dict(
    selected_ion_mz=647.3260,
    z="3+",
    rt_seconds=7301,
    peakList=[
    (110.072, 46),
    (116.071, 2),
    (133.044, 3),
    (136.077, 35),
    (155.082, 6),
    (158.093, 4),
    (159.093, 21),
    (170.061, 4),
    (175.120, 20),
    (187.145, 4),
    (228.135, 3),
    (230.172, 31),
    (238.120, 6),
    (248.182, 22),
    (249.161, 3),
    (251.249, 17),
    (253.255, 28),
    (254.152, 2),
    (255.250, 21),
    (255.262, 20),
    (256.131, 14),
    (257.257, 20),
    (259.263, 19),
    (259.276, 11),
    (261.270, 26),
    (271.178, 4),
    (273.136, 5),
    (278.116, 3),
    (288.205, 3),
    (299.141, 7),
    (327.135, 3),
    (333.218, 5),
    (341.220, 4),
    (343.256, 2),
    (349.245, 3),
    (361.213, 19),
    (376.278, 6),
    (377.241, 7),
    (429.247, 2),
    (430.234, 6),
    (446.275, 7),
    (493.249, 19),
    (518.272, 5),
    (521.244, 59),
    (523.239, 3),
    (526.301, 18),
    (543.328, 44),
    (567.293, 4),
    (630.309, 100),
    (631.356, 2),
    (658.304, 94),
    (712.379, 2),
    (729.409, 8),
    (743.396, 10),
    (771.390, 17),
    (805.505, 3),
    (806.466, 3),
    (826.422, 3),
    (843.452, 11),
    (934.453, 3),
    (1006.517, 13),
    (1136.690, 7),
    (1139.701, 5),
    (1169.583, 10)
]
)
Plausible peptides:
#1 [TMT6plex]-MC[Carbamidomethyl]HLYYNWPGTIR (99%)
Chemical formula: C86[13C]4H131N22[15N]O21S2 | Theoretical neutral mass: 1938.9436 Da | Error: +6.5 ppm | Share of listed intensity explained: 71% | Bond coverage: 11 of 12 | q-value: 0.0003 | Order taken from the database: G10-T11
Ion assignments:
m/z 110.07: imm. H
m/z 133.04: imm. C(cam)
m/z 136.08: imm. Y
m/z 155.08: internal PG
m/z 158.09: y1-NH3+
m/z 159.09: imm. W
m/z 175.12: y1+
m/z 230.17: tag ion
m/z 238.12: internal PGT-H2O
m/z 256.13: internal PGT
m/z 271.18: y2-NH3+
m/z 278.12: internal YN
m/z 288.21: y2+
m/z 299.14: internal YY-CO
m/z 327.14: internal YY
m/z 333.22: a1+
m/z 361.21: b1+
m/z 429.25: y4-NH3+
m/z 446.28: y4+
m/z 493.25: a2+
m/z 521.24: b2+
m/z 526.30: y5-NH3+
m/z 543.33: y5+
m/z 630.31: a3+
m/z 658.30: b3+
m/z 712.38: y6-NH3+
m/z 729.41: y6+
m/z 743.40: a4+
m/z 771.39: b4+
m/z 826.42: y7-NH3+
m/z 843.45: y7+
m/z 934.45: b5+
m/z 1006.52: y8+
m/z 1169.58: y9+

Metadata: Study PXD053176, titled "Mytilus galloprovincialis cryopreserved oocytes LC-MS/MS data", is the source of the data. Organism of origin: Mytilus galloprovincialis. Conditions of this sample: material: oocytes; multiplexed conditions: seawater control, DMSO 1.5 M, ethylene glycol 1.5 M, each cryoprotectant with flash freezing or monitored slow freezing; fraction: 8. Protease: trypsin. Spectra from LTQ Orbitrap Elite.